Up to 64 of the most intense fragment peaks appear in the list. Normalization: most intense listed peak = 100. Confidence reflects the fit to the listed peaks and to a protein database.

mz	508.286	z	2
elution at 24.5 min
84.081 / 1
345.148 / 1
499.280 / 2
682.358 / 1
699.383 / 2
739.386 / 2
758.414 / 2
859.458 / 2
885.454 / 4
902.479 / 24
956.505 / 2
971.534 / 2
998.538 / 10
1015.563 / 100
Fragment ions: 499.280 [precursor-H2O++], 682.358 [b6-NH3+], 699.383 [b6+], 739.386 [b7-NH3+], 758.414 [y7+], 859.458 [y8+], 1015.563 [precursor+]
Ranked matches:
#1 RTSPTRGQL [high, 90%]
Calculated mass: 1014.5570 Da
Intensity explained: 71%
Order not shown by the fragments: S3-R6, G7-L9

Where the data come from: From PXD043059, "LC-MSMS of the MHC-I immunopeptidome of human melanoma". Source species: Homo sapiens. Experimental condition: extract: MHC class I immunoprecipitated peptides. Note that the peptides were measured with no protease digestion. Which instrument? orbitrap.